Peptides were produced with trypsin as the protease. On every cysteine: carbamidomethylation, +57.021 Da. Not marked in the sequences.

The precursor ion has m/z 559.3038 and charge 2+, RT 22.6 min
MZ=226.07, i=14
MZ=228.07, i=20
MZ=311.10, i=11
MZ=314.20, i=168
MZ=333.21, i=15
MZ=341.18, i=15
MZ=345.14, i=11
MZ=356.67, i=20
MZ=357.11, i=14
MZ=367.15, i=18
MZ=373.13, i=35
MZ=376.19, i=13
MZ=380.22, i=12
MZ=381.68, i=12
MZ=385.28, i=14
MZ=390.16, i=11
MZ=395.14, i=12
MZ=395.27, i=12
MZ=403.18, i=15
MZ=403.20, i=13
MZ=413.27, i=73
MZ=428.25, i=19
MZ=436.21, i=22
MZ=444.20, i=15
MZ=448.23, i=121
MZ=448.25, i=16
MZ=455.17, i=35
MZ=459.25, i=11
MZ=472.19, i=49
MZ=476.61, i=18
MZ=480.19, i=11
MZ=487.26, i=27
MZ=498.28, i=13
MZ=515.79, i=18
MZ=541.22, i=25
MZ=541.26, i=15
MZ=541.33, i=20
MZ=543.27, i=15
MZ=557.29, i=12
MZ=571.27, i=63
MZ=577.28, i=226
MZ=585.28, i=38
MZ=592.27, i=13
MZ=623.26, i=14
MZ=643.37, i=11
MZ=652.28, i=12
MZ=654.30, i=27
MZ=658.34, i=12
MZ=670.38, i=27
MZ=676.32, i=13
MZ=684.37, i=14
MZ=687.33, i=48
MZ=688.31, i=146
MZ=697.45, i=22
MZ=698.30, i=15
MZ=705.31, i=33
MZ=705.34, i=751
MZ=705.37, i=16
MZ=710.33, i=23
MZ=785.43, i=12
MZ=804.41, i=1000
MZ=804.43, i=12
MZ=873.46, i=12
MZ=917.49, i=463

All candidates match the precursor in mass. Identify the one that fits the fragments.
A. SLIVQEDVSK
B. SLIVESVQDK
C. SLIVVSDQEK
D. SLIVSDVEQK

A

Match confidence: 0.99
Fragment matches: y3 333.21, y4 448.23, y5 577.28, y6 705.34, y7 804.41, y8 917.49, y8++ 459.25, y9++ 515.79, b3 314.20, b4 413.27, b5 541.33, y6-H2O 687.33, y6-NH3 688.31, a4 385.28, QED internal 373.13